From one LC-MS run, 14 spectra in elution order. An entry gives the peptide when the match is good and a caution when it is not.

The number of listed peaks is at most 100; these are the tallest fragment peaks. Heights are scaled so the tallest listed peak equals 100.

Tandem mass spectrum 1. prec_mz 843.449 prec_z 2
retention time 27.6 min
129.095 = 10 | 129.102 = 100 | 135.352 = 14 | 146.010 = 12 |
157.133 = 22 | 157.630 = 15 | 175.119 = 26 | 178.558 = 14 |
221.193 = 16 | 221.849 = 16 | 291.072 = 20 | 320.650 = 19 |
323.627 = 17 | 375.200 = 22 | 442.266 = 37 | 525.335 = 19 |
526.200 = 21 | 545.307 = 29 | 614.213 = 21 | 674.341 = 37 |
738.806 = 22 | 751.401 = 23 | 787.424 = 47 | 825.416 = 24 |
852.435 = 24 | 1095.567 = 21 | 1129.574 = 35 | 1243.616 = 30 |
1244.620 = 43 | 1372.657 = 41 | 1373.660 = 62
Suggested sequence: ALKENNEVIEGLAER as its M+1 isotope - 99%
Modified residues: none; Theoretical neutral mass: 1683.8792 Da; Protein: DNA-directed RNA polymerase subunit beta' (rpoC, E6MHM8)
Peaks accounted for: 175.119 y1, 375.200 y3, 545.307 y5, 674.341 y6, 787.424 y7, 1129.574 y10, 1243.616 y11, 1372.657 y12, 442.266 b4, 157.133 a2, 1244.620 y11+i, 1373.660 y12+i

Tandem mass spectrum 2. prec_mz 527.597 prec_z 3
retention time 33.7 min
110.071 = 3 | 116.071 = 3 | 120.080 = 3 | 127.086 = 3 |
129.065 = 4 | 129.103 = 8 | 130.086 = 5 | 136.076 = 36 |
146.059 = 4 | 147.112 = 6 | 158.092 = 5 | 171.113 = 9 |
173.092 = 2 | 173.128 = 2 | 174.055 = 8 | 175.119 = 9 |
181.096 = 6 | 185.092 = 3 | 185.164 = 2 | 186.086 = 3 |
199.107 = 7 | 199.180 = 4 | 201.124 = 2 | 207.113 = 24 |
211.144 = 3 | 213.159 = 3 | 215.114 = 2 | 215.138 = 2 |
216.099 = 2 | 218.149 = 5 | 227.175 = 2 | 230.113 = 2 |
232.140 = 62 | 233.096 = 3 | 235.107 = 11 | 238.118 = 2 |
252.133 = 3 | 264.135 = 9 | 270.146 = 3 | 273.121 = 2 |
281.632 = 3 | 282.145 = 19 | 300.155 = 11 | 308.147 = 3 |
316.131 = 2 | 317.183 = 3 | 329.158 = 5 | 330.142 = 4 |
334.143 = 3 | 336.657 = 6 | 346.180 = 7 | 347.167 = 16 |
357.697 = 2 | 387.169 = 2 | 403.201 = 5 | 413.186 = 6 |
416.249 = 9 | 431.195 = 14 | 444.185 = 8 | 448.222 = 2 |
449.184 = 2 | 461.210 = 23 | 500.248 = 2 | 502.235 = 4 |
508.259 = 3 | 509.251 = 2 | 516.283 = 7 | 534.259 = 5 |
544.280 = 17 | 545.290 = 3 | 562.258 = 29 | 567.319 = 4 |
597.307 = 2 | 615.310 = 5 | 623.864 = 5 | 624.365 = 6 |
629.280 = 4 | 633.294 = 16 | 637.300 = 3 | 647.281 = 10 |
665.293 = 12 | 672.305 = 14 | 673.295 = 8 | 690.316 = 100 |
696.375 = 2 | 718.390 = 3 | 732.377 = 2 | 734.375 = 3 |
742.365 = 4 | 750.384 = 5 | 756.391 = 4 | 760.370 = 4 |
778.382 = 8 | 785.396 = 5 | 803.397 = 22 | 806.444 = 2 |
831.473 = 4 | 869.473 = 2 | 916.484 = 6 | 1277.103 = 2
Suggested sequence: YAPTTMLIGATNN(+0.98)GR - 98%
Modified residues: deamidation on N13; Theoretical neutral mass: 1579.7664 Da; Protein: Electron transfer flavoprotein FAD-binding domain protein (etfA, E6MI07)
Peaks accounted for: 175.119 y1, 232.140 y2, 347.167 y3, 461.210 y4, 562.258 y5, 281.632 y5²⁺, 633.294 y6, 690.316 y7, 803.397 y8, 916.484 y9, 235.107 b2, 534.259 b5, 665.293 b6, 778.382 b7, 158.092 y1-NH3, 215.114 y2-NH3, 329.158 y3-H2O, 330.142 y3-NH3, 444.185 y4-NH3, 273.121 y5-NH3²⁺, 308.147 y6-H2O²⁺, 672.305 y7-H2O, 673.295 y7-NH3, 336.657 y7-H2O²⁺, 785.396 y8-H2O, 647.281 b6-H2O, 760.370 b7-H2O, 207.113 a2, 637.300 a6, 750.384 a7, 129.065 GA internal, 171.113 IG internal, 173.092 AT internal, 181.096 PT-H2O internal, 199.107 PT internal, 199.180 LI-CO internal, 216.099 TN internal, 227.175 LI internal, 230.113 GAT internal, 233.096 TM internal, 252.133 APT-H2O internal, 270.146 APT internal, 282.145 PTT-H2O internal, 300.155 PTT internal, 316.131 TTM-H2O internal, 334.143 TTM internal, 346.180 TML internal, 431.195 PTTM internal, 544.280 PTTML internal, 136.076 imm Y

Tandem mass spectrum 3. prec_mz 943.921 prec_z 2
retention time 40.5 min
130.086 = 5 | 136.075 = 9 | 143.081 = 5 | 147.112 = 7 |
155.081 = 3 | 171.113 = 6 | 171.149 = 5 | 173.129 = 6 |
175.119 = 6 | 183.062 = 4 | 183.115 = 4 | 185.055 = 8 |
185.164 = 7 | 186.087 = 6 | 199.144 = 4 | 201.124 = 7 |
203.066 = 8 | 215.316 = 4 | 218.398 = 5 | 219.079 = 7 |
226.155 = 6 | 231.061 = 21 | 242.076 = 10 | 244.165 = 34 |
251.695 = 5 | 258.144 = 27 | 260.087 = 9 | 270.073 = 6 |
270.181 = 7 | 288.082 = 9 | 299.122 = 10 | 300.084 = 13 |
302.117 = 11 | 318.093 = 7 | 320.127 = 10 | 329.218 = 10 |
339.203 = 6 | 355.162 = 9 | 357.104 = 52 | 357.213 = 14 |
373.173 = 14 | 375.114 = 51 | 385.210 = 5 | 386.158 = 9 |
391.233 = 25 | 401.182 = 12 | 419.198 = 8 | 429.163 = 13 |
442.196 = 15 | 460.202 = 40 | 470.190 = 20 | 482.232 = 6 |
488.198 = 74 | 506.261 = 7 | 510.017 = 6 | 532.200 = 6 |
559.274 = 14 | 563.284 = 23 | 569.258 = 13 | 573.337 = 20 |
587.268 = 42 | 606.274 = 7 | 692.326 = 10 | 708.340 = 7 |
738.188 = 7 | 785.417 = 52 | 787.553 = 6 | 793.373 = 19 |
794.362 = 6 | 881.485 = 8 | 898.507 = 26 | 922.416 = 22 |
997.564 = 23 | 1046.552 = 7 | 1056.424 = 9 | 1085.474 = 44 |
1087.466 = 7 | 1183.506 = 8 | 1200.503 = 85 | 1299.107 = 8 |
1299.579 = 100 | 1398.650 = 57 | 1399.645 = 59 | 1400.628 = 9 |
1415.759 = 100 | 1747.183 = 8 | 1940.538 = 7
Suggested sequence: DDSGLVVDYETEGDFPK as its M+1 isotope - 99%
Modified residues: none; Theoretical neutral mass: 1884.8265 Da; Protein: Formate acetyltransferase (pflB, E6MHQ6)
Peaks accounted for: 147.112 y1, 244.165 y2, 391.233 y3, 506.261 y4, 563.284 y5, 692.326 y6, 793.373 y7, 922.416 y8, 1085.474 y9, 1200.503 y10, 1299.579 y11, 1398.650 y12, 231.061 b2, 318.093 b3, 375.114 b4, 488.198 b5, 587.268 b6, 130.086 y1-NH3, 226.155 y2-H2O, 300.084 b3-H2O, 357.104 b4-H2O, 470.190 b5-H2O, 569.258 b6-H2O, 203.066 a2, 460.202 a5, 559.274 a6, 171.113 GL internal, 171.149 VV-CO internal, 199.144 VV internal, 242.076 DSG-H2O internal, 258.144 SGL internal, 260.087 DSG internal, 270.181 GLV internal, 357.213 SGLV internal, 373.173 DSGL internal, 136.075 imm Y, 1399.645 y12+i

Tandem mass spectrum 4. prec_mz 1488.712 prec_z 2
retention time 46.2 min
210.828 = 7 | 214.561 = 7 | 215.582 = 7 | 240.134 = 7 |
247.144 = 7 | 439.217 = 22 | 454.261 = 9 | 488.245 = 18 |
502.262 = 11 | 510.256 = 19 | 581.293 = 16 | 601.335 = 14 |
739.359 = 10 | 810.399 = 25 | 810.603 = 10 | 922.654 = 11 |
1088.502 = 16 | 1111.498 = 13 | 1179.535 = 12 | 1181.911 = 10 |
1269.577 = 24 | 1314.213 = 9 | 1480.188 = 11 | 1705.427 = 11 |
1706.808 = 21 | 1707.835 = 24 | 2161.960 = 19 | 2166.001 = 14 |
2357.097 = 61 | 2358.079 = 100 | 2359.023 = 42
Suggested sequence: FVGTTIPVSAFEGREDGTWDAGTAAYEK as its M+1 isotope - 90%
Modified residues: none; Theoretical neutral mass: 2974.3985 Da; Protein: Pyruvate:ferredoxin oxidoreductase (nifJ, E6MEU9)
Peaks accounted for: 439.217 y3, 510.256 y4, 581.293 y5, 739.359 y7, 810.399 y8, 1111.498 y10, 1269.577 y12, 2357.097 y22, 247.144 b2, 1706.808 b16, 2166.001 b20, 488.245 b5-H2O, 601.335 b6-H2O, 502.262 PVSAF internal

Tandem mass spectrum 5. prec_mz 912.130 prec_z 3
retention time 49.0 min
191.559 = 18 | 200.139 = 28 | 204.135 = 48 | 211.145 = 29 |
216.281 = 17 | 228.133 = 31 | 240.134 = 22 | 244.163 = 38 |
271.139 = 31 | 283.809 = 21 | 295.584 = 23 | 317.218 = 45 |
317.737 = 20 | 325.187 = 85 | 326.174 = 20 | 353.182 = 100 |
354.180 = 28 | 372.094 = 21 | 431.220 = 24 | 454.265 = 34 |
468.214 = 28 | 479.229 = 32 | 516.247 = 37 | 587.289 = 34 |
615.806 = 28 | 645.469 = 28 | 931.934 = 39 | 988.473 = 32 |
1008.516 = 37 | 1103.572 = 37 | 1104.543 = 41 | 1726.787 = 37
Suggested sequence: AASIVRDYLNHEGFC(+57.02)EIETPILGK as its M+2 isotope - 60%
Peaks accounted for: 204.135 y2, 317.218 y3, 1103.572 b10, 931.934 b16²⁺, 988.473 b17²⁺, 1726.787 y15-NH3, 325.187 b4-H2O

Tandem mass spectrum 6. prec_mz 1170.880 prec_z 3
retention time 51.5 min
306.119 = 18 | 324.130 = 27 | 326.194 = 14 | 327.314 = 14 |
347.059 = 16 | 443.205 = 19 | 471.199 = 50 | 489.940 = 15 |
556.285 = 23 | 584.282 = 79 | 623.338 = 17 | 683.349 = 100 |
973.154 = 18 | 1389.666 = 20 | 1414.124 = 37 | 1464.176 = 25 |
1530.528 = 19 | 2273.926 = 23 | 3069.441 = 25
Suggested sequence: HADFIVPN(+0.98)ITEAC(+57.02)FMTGTDYRETTDEAYIK as its M+1 isotope - 35% or HADFIVPNITEAC(+57.02)FMTGTDYRETTDEAYIK as its M+2 isotope - 25%
Peaks accounted for for the leading candidate: 623.338 y5, 1414.124 y24²⁺, 324.130 b3, 471.199 b4, 584.282 b5, 683.349 b6, 306.119 b3-H2O, 443.205 a4, 556.285 a5

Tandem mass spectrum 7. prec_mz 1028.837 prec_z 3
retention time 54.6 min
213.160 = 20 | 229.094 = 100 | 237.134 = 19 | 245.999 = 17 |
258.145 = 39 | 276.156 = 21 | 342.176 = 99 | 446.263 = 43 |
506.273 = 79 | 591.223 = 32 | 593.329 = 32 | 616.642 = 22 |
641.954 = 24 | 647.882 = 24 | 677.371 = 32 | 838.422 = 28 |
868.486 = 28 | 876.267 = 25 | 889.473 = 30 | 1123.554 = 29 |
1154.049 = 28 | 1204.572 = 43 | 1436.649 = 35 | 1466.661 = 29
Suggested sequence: NNLVHVM(+15.99)DGYFDQGAHHLNVNVFGIEK as its M+1 isotope - 40% or NNLVHVMDGYFDQGAH(+15.99)HLNVNVFGIEK as its M+1 isotope - 5% or NNLVHVMDGYFDQGAHH(+15.99)LNVNVFGIEK as its M+1 isotope - 5%
Peaks accounted for for the leading candidate: 276.156 y2, 446.263 y4, 593.329 y5, 229.094 b2, 342.176 b3, 677.371 b6, 258.145 y2-H2O, 213.160 LV internal, 237.134 VH internal

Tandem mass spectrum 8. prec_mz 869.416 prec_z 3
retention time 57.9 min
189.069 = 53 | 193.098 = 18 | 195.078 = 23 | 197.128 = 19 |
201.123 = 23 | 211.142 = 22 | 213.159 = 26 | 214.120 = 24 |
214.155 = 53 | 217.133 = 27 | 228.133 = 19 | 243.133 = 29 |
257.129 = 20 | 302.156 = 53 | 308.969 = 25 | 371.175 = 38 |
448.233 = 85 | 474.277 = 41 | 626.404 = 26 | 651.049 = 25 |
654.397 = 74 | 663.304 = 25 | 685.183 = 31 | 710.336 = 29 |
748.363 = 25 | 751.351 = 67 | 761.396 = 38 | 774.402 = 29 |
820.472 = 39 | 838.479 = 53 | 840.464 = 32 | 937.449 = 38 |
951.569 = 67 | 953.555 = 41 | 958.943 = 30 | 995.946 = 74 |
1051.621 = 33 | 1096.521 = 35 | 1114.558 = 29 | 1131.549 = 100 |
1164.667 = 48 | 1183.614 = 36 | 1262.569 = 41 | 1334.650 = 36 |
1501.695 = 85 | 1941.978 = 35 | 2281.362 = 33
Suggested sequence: GMILSLGSQ(+0.98)TDPAAMGHNLFDC(+57.02)LR as its M+1 isotope - 80% or GMILSLGSQTDPAAMGHNLFDC(+57.02)LR as its M+2 isotope - 10%
Protein: Threonylcarbamoyl-AMP synthase (HMP0721_1536, E6MHQ1)
Peaks accounted for for the leading candidate: 448.233 y3, 710.336 y5, 937.449 y7, 1131.549 y9, 1262.569 y10, 1501.695 y13, 751.351 y13²⁺, 995.946 y18²⁺, 189.069 b2, 302.156 b3, 371.175 PAAM internal

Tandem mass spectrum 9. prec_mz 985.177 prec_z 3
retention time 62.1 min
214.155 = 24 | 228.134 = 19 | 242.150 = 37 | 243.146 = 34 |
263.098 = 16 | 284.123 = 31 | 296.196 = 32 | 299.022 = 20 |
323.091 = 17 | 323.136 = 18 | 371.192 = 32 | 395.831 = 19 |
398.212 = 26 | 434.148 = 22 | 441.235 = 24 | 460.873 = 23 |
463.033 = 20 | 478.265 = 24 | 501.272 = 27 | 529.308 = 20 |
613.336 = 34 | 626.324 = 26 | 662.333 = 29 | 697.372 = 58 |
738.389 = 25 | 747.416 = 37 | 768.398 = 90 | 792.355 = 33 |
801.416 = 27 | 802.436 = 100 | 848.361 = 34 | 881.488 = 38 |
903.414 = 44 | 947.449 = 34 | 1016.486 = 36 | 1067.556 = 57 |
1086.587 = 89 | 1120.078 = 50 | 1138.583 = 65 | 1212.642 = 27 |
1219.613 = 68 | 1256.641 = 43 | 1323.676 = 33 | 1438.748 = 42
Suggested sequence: VTIQSSVSTDN(+0.98)KAALDALADAIAADINKH - 90%
Modified residues: deamidation on N11; Theoretical neutral mass: 2952.5040 Da; Protein: Metallo-beta-lactamase domain protein (HMP0721_1531, E6MHP6)
Peaks accounted for: 398.212 y3, 626.324 y5, 697.372 y6, 768.398 y7, 881.488 y8, 1067.556 y10, 1138.583 y11, 1120.078 y22²⁺, 1256.641 y25²⁺, 529.308 b5, 802.436 b8, 296.196 b3-H2O, 371.192 AALD internal

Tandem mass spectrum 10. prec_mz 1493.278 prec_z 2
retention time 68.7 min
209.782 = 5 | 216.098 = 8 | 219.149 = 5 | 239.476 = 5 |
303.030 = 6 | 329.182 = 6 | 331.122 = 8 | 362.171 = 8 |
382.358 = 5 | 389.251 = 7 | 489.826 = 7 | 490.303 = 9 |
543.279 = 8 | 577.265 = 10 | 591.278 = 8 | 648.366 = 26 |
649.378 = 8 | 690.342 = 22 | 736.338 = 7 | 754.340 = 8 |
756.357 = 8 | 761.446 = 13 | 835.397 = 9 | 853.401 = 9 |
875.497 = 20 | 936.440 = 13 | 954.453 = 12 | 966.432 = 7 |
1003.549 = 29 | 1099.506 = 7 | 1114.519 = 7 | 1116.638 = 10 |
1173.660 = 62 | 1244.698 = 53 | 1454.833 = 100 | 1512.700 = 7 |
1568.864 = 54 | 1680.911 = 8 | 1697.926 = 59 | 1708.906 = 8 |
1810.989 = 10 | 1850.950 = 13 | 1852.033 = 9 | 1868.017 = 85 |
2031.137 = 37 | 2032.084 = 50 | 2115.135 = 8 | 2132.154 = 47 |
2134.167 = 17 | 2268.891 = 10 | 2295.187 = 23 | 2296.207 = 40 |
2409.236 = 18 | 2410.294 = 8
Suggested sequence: VFDSQLYTYGIENPIAGLQNLSATTLR as its M+1 isotope - 99%
Modified residues: none; Theoretical neutral mass: 2983.5291 Da; Protein: SPFH/Band 7/PHB domain protein (HMP0721_1472, E6MHI7)
Peaks accounted for: 389.251 y3, 490.303 y4, 648.366 y6, 761.446 y7, 875.497 y8, 1003.549 y9, 1116.638 y10, 1173.660 y11, 1244.698 y12, 1454.833 y14, 1568.864 y15, 1697.926 y16, 1810.989 y17, 1868.017 y18, 2132.154 y20, 2295.187 y21, 362.171 b3, 577.265 b5, 690.342 b6, 853.401 b7, 954.453 b8, 1680.911 y16-NH3, 2115.135 y20-NH3, 835.397 b7-H2O, 936.440 b8-H2O, 1099.506 b9-H2O, 1512.700 b13-H2O, 219.149 a2, 216.098 SQ internal, 329.182 SQL internal, 331.122 DSQ internal, 2296.207 y21+i

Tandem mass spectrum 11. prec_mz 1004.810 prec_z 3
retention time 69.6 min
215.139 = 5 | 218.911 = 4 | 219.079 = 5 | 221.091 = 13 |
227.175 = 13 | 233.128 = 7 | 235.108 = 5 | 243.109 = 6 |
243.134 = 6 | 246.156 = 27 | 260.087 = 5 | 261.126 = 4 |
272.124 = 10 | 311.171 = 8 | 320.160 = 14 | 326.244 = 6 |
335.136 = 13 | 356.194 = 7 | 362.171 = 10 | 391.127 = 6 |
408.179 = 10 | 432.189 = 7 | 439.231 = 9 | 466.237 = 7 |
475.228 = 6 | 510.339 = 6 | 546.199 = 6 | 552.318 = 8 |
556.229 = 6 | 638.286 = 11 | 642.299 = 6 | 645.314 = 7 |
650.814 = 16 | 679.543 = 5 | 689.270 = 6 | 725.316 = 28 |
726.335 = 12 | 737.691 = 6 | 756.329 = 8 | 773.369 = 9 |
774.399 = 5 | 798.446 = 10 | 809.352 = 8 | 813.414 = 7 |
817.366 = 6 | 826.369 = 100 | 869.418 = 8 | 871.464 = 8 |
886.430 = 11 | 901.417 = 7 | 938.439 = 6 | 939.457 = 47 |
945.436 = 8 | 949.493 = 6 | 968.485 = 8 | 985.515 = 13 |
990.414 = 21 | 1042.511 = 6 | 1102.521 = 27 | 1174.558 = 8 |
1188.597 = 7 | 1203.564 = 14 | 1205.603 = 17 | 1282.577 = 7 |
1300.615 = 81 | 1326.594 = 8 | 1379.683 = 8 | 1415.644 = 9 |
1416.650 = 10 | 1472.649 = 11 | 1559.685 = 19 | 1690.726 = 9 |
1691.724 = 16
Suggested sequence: GYNPVNQIVGYVM(+15.99)SGDPTYITSYNDAR as its M+2 isotope - 99%
Modified residues: oxidation on M13; Theoretical neutral mass: 3009.3815 Da; Protein: Uncharacterized protein (HMP0721_1019, E6MG86)
Peaks accounted for: 246.156 y2, 475.228 y4, 638.286 y5, 725.316 y6, 826.369 y7, 939.457 y8, 1102.521 y9, 1203.564 y10, 1300.615 y11, 650.814 y11²⁺, 1415.644 y12, 1472.649 y13, 1559.685 y14, 221.091 b2, 335.136 b3, 432.189 b4, 773.369 b7, 886.430 b8, 985.515 b9, 1042.511 b10, 1205.603 b11, 809.352 y7-NH3, 642.299 y11-NH3²⁺, 1174.558 y21-H2O²⁺, 756.329 b7-NH3, 869.418 b8-NH3, 968.485 b9-NH3, 215.139 IT internal, 243.109 NQ internal, 260.087 SGD internal, 311.171 NPV internal, 320.160 VGY internal, 356.194 NQI internal, 362.171 PTY internal, 439.231 PVNQ internal, 552.318 PVNQI internal, 1416.650 y12+i

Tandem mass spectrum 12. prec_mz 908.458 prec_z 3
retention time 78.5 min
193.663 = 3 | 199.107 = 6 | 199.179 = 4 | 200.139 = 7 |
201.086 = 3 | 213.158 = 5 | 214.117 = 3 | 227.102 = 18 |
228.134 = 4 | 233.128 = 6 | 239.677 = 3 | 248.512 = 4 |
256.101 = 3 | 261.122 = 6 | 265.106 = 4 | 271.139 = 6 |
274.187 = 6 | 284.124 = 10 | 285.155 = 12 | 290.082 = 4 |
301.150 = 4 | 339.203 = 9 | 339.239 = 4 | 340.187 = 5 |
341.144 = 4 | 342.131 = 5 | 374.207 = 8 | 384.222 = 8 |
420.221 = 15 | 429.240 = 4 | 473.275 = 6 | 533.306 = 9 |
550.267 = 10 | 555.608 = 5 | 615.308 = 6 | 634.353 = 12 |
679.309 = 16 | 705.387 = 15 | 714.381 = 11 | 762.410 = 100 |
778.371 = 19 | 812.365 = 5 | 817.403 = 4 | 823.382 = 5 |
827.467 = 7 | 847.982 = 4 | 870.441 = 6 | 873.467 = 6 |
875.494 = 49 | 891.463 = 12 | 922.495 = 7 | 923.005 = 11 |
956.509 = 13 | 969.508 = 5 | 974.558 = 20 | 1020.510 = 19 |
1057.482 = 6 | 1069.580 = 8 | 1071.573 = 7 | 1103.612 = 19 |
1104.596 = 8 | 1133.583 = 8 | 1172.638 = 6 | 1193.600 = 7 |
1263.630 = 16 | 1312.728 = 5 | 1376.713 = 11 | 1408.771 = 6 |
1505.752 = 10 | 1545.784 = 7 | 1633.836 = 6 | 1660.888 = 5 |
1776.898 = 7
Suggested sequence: FDAYSM(+15.99)IILQFIISWKQPAPSSY as its M+2 isotope - 30%
Peaks accounted for: 1263.630 y11, 1376.713 y12, 762.410 y13²⁺, 1069.580 y18²⁺, 1505.752 y13-H2O, 1633.836 y14-H2O, 1104.596 y19-NH3²⁺

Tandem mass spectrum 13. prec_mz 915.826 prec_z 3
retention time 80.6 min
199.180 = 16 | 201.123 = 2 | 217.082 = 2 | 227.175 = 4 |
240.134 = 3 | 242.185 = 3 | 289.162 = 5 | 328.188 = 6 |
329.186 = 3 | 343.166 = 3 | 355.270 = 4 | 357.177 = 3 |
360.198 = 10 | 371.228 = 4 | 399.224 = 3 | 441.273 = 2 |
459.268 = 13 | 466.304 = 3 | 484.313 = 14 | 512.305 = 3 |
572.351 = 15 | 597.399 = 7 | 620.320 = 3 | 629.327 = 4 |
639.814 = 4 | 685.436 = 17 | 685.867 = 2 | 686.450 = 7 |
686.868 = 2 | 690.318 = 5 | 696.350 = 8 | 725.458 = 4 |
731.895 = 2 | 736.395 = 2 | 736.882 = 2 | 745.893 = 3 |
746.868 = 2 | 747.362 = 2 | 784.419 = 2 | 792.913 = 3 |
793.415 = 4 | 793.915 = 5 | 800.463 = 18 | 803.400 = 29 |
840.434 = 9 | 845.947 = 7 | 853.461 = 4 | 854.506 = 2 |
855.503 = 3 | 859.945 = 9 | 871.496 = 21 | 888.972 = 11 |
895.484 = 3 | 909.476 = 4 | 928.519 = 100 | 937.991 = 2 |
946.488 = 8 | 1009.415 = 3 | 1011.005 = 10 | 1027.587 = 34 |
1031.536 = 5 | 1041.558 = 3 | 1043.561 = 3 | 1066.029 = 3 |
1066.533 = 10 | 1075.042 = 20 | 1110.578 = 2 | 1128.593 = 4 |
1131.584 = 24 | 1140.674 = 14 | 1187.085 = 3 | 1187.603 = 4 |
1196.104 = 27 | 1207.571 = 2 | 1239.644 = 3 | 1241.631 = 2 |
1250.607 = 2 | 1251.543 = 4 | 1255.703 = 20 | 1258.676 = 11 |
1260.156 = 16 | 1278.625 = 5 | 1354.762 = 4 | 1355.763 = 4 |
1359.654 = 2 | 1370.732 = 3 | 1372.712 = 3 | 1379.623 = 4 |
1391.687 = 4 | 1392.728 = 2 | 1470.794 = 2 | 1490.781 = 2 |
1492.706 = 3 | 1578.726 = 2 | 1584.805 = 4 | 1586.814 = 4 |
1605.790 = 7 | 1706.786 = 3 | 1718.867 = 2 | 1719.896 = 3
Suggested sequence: LIKEIQEDASELVDLVGADIIVAGGR + a sodium ion in place of a proton (+21.982 Da) (site open) - 90%
Protein: Electron transfer flavoprotein FAD-binding domain protein (etfA, E6MI07)
Peaks accounted for: 289.162 y3, 360.198 y4, 459.268 y5, 572.351 y6, 685.436 y7, 800.463 y8, 871.496 y9, 928.519 y10, 1027.587 y11, 1140.674 y12, 1255.703 y13, 1354.762 y14, 853.461 y17²⁺, 888.972 y18²⁺, 946.488 y19²⁺, 1011.005 y20²⁺, 1075.042 y21²⁺, 1131.584 y22²⁺, 1196.104 y23²⁺, 1260.156 y24²⁺, 840.434 y24³⁺, 227.175 b2, 355.270 b3, 484.313 b4, 597.399 b5, 725.458 b6, 854.506 b7, 1278.625 b11, 639.814 b11²⁺, 1391.687 b12, 696.350 b12²⁺, 1490.781 b13, 745.893 b13²⁺, 1605.790 b14, 803.400 b14²⁺, 1718.867 b15, 859.945 b15²⁺, 909.476 b16²⁺, 937.991 b17²⁺, 343.166 y4-NH3, 1066.029 y21-H2O²⁺, 1066.533 y21-NH3²⁺, 1187.085 y23-H2O²⁺, 1187.603 y23-NH3²⁺, 466.304 b4-H2O, 1110.578 b10-NH3, 736.882 b13-H2O²⁺, 199.180 a2, 242.185 IK internal, 328.188 LVD internal, 357.177 GADI internal, 371.228 IKE internal, 441.273 LVDL internal, 1355.763 y14+i

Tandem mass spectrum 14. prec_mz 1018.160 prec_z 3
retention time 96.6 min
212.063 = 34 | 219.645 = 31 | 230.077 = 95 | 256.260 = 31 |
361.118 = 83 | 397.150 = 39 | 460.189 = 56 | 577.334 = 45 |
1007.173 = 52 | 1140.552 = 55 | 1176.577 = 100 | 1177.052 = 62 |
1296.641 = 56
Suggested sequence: DNMVQIAADAAEAAIRGFDEMETTVGVAR as its M+1 isotope - 60%
Peaks accounted for: 1140.552 y22²⁺, 1296.641 y25²⁺, 230.077 b2, 361.118 b3, 460.189 b4

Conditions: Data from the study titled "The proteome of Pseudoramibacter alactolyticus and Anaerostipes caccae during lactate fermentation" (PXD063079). Organisms in this study: Anaerostipes caccae and Pseudoramibacter alactolyticus. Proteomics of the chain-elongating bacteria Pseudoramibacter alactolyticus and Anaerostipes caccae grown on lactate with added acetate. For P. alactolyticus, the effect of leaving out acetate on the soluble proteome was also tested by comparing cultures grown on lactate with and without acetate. Sample details: material: cells; time: mid-exponential phase. The digest was prepared with trypsin. Data were collected with HCD fragmentation on Q Exactive.